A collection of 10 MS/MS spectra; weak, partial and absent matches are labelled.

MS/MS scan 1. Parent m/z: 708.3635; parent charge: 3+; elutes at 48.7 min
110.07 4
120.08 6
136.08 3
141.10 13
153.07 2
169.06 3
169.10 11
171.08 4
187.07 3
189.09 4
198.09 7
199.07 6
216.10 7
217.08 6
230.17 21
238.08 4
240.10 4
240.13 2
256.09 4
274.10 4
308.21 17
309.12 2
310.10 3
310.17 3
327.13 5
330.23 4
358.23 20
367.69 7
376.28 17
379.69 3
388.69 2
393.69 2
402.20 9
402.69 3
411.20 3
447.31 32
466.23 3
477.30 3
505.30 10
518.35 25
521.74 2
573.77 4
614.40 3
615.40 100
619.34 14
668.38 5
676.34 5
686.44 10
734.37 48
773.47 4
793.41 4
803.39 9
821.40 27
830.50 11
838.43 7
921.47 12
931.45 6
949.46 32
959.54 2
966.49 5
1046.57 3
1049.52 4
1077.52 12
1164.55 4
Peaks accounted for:
y1	376.28
y2	447.31
y3	518.35
y4	615.40
y4^2	308.21
y5	686.44
y6	773.47
y7	830.50
y8	959.54
y9	1046.57
b1	358.23
b2	505.30
b3	619.34
b4	734.37
b5	821.40
b6	949.46
b7	1077.52
b8	1164.55
b5-H2O	803.39
b6-H2O	931.45
a1	330.23
a2	477.30
a5	793.41
a6	921.47
a7	1049.52
int AP-CO	141.10
int EG-H2O	169.06
int AP	169.10
int EG	187.07
int SE-CO	189.09
int SQ-H2O	198.09
int SE-H2O	199.07
int SQ	216.10
int SE	217.08
int APA	240.13
int SEG-H2O	256.09
int SEG	274.10
immonium F	120.08
cleaved tag	230.17
Likeliest peptide: (tmt)-QFNDSQQSEGSAPAAK(tmt)
P(correct): 0.99
Modifications: a TMT 6/10/11-plex tag on the N-terminus and a TMT 6/10/11-plex tag on K16
Backbone bonds with an ion: 15 of 15
Protein's organism: Drosophila melanogaster

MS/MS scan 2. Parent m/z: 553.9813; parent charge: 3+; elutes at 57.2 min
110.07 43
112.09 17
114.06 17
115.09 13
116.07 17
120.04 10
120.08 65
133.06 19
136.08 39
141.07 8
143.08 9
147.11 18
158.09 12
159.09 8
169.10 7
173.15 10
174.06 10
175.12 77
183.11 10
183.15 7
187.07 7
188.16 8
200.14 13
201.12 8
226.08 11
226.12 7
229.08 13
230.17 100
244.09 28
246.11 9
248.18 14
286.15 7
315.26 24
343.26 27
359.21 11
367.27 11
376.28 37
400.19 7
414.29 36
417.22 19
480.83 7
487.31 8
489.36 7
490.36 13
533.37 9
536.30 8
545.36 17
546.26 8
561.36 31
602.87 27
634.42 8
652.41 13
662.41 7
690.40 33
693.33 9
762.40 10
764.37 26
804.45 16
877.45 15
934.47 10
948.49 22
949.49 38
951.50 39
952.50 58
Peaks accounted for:
y1	376.28
y2^2	367.27
y4^2	480.83
y5^2	545.36
y6^2	602.87
y7^2	652.41
b1	114.06
b2	229.08
cleaved tag	230.17
Likeliest peptide: (ac)-ADQVDENLK(tmt)K(tmt)
P(correct): 0.90
Modifications: acetylation on the N-terminus, a TMT 6/10/11-plex tag on K9 and a TMT 6/10/11-plex tag on K10
Backbone bonds with an ion: 8 of 9
Protein's organism: Drosophila melanogaster

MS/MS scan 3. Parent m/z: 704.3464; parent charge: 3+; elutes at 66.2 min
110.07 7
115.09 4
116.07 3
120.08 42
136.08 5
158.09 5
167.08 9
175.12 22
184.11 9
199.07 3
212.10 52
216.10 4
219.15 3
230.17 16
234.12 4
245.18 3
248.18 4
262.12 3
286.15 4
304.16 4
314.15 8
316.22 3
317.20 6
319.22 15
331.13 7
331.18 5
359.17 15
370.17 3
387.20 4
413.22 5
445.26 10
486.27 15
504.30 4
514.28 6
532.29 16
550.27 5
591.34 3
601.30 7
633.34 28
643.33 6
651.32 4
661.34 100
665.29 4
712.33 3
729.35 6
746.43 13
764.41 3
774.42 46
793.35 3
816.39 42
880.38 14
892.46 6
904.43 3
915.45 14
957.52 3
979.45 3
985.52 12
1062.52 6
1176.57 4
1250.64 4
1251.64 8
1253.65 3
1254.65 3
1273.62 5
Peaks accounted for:
y1	175.12
y2	304.16
y4	550.27
y5	665.29
y6	793.35
y7	880.38
y8	979.45
b1	317.20
b2	445.26
b3	532.29
b4	661.34
b5	774.42
b7	985.52
y1-NH3	158.09
y2-H2O	286.15
y3-CH4SO	387.20
y4-CH4SO	486.27
y5-CH4SO	601.30
y6-CH4SO	729.35
y7-CH4SO	816.39
y8-CH4SO	915.45
y9-CH4SO	1062.52
y10-CH4SO	1176.57
y11-CH4SO	1273.62
b3-H2O	514.28
b4-H2O	643.33
a3	504.30
a4	633.34
a5	746.43
a7	957.52
int PN-CO	184.11
int PN	212.10
int QS	216.10
int NF-CO	234.12
int NF	262.12
int SQD	331.13
int PNF	359.17
immonium F	120.08
cleaved tag	230.17
Likeliest peptide: (tmt)-SQSEIPNFVSQDVM(ox)ER
P(correct): 0.99
Modifications: a TMT 6/10/11-plex tag on the N-terminus and oxidation on M14
Backbone bonds with an ion: 13 of 15
Protein's organism: Drosophila melanogaster

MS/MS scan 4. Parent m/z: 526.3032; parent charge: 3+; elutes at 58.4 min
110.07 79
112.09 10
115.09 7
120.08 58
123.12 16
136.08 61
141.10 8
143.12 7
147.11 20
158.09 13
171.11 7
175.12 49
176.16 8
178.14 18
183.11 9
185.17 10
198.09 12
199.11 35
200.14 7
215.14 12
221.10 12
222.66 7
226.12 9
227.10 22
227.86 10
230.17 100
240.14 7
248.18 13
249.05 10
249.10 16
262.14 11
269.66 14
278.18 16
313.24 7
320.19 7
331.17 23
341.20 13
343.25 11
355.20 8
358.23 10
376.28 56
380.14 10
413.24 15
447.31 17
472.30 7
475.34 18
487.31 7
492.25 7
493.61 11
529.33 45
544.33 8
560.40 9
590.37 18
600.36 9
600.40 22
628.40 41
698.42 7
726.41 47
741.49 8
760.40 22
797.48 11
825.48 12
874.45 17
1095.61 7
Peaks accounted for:
y1	376.28
y2	475.34
y3	590.37
b1	343.25
b3	487.31
b4	544.33
b6	760.40
b7	874.45
cleaved tag	230.17
Likeliest peptide: (tmt)-IGSGTDNIDVK(tmt)
P(correct): 0.90
Modifications: a TMT 6/10/11-plex tag on the N-terminus and a TMT 6/10/11-plex tag on K11
Backbone bonds with an ion: 8 of 10
Protein's organism: Drosophila melanogaster

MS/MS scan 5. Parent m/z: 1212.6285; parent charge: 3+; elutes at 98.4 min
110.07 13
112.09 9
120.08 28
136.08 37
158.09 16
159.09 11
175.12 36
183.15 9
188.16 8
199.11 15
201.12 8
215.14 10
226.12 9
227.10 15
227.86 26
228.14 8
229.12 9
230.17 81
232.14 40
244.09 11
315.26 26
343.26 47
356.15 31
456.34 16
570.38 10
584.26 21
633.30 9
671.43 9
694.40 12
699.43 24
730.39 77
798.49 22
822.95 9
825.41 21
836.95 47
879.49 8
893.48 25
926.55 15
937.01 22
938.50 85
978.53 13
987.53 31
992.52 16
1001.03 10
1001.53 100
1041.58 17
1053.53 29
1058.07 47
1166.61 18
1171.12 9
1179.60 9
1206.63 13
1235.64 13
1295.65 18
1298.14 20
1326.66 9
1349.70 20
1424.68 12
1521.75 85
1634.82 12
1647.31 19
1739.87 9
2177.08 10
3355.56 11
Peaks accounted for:
y1	175.12
y2	232.14
y7	825.41
y8	938.50
y9	1053.53
y10	1166.61
y11	1295.65
y12	1424.68
y13	1521.75
y14	1634.82
y22^2	1298.14
y28^2	1647.31
b1	343.26
b2	456.34
b3	570.38
b4	699.43
b5	798.49
b6	926.55
b7	1041.58
b10^2	730.39
b12^2	836.95
b13^2	893.48
b14^2	937.01
b15^2	1001.53
b16^2	1058.07
b18^2	1171.12
b19^2	1235.64
b21^2	1349.70
y1-NH3	158.09
b15-H2O^2	992.52
a1	315.26
a4	671.43
precursor-H2O^3	1206.63
int PE-CO	199.11
int IS	201.12
int PE	227.10
int LN	228.14
int EV	229.12
int NE	244.09
int PEE	356.15
int PEEID	584.26
immonium R-NH3	112.09
immonium F	120.08
immonium Y	136.08
cleaved tag	230.17
Likeliest peptide: (tmt)-ILNEVQDRFDVNISELPEEIDLSTYIEGR
P(correct): 0.99
Modifications: a TMT 6/10/11-plex tag on the N-terminus
Backbone bonds with an ion: 21 of 28
Protein's organism: Drosophila melanogaster

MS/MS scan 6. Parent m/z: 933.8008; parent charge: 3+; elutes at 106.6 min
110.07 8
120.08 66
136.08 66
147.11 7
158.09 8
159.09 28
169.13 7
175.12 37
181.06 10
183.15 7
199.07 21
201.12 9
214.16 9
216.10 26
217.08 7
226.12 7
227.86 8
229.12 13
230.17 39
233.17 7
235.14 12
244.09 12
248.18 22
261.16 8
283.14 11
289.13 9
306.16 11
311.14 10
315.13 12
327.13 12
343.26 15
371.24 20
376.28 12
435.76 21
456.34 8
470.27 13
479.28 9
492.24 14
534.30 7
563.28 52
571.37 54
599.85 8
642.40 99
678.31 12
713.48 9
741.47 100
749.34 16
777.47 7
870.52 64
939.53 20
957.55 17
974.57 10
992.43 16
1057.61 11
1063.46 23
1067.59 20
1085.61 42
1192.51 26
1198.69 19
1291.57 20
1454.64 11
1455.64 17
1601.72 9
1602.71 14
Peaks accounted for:
y1	175.12
y2	306.16
y3	492.24
y4	563.28
y5	678.31
y6	749.34
y8	992.43
y9	1063.46
y10	1192.51
y11	1291.57
y12	1454.64
y13	1601.72
b1	343.26
b2	456.34
b3	571.37
b4	642.40
b5	741.47
b6	870.52
b7	957.55
b8	1085.61
b9	1198.69
y1-NH3	158.09
y2-NH3	289.13
b7-H2O	939.53
b8-H2O	1067.59
a5	713.48
a8	1057.61
int ES-H2O	199.07
int LD-CO	201.12
int SQ	216.10
int ES	217.08
int LD	229.12
int LF-CO	233.17
int NE	244.09
int LF	261.16
int FY-CO	283.14
int FY	311.14
int EAN	315.13
immonium F	120.08
immonium Y	136.08
immonium W	159.09
cleaved tag	230.17
y12 iso1	1455.64
y13 iso1	1602.71
Likeliest peptide: (tmt)-LLDAVESQLFYVEANEADAWMR
P(correct): 0.99
Modifications: a TMT 6/10/11-plex tag on the N-terminus
Backbone bonds with an ion: 20 of 21
Protein's organism: Drosophila melanogaster

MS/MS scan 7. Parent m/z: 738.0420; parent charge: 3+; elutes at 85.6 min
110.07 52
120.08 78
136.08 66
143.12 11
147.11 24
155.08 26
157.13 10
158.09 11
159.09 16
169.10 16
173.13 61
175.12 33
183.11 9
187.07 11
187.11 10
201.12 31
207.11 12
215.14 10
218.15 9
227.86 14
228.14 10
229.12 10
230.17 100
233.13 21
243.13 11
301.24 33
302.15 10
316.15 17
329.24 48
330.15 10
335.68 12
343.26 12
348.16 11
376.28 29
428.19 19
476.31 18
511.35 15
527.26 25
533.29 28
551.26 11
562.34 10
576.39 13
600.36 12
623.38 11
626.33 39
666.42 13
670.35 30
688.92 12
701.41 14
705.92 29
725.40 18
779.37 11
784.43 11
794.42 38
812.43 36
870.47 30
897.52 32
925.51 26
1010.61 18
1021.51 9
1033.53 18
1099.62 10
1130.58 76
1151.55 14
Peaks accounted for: none
Likeliest peptide: no confident match

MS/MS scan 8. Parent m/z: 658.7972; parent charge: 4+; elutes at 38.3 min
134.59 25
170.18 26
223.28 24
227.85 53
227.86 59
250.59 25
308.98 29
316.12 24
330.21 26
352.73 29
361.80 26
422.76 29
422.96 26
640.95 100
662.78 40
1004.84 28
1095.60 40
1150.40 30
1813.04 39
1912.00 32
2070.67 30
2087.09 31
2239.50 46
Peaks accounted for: none
Likeliest peptide: unidentified

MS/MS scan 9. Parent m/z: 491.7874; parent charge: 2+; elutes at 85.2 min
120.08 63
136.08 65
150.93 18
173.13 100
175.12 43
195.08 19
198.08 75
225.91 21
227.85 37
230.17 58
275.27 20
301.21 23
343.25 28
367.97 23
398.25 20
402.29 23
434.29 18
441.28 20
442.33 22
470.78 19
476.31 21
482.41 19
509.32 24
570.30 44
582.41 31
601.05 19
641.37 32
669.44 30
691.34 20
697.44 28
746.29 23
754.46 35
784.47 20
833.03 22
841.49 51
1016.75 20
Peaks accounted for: none
Likeliest peptide: unidentified

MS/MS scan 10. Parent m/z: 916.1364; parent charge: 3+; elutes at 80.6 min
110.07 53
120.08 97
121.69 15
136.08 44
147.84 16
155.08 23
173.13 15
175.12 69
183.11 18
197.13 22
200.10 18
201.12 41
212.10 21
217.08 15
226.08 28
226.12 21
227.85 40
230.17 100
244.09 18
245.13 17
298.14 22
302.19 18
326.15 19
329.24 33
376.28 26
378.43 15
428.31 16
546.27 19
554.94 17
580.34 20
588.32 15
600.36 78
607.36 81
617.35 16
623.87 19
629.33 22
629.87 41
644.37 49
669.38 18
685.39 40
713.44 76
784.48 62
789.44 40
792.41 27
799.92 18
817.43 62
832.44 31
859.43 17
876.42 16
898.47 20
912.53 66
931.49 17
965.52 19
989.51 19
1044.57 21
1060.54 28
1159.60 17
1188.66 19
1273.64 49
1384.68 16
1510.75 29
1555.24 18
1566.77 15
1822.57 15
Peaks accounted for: none
Likeliest peptide: unidentified

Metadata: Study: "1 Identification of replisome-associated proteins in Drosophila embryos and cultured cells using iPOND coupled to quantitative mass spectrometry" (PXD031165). Sample: Drosophila melanogaster. Sample conditions: extract: iPOND streptavidin pull-down of EdU-labelled nascent chromatin; multiplexed conditions: EdU pulse and thymidine chase replicates. Digested with trypsin. Fragmentation was done with HCD.